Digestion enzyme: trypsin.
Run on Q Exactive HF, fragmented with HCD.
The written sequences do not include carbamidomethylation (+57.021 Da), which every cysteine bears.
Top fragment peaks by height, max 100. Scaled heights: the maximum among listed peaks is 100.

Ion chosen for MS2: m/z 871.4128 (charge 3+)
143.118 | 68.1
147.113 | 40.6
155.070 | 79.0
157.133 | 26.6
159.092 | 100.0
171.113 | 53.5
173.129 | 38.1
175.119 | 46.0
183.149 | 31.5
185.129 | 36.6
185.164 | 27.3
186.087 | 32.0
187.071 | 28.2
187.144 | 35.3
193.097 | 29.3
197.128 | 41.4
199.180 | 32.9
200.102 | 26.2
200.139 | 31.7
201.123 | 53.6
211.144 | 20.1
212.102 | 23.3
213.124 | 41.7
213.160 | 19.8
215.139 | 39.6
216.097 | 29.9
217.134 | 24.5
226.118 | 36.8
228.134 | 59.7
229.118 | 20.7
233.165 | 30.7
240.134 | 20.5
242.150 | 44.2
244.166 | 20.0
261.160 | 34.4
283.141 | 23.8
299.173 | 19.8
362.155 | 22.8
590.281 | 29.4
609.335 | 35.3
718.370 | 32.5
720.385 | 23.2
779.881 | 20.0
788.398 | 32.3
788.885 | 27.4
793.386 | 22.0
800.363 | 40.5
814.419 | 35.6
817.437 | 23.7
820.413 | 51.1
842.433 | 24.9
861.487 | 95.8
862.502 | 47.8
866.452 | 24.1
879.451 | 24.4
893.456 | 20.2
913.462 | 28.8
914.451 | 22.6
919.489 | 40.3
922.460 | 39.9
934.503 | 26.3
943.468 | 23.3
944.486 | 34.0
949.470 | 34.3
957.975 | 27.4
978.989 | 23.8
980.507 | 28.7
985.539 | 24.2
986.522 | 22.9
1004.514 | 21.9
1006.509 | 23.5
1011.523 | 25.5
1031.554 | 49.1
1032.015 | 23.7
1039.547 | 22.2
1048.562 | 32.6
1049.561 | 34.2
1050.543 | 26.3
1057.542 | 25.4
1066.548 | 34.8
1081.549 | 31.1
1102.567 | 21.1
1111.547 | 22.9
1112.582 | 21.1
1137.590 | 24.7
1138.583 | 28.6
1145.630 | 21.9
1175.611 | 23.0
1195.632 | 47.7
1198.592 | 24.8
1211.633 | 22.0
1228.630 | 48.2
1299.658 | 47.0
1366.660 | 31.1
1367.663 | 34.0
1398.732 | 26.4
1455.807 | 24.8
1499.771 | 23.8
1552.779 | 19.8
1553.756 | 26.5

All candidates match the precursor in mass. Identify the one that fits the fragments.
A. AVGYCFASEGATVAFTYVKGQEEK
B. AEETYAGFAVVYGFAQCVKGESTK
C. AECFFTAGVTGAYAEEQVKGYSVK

The peptide is AVGYCFASEGATVAFTYVKGQEEK (A). Matching b and y ions: 16 for A, 1 for B and 2 for C.

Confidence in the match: 90%
Peak assignments: y1 +K = 147.113, y5 = 590.281, y6 +K = 718.370, y7 +V = 817.437, y8 +Y = 980.507, y9 +T = 1081.549, y10 +F = 1228.630, y11 +A = 1299.658, y12 +V = 1398.732, y13 +T = 1499.771, y15++ +GA = 814.419, y17++ +SE = 922.460, y18++ +A = 957.975, y20++ +CF = 1111.547, b2 +AV = 171.113, b3 +G = 228.134, y14-H2O = 1552.779, y17-H2O++ = 913.462, y18-NH3++ = 949.470, a2 = 143.118, a3 = 200.139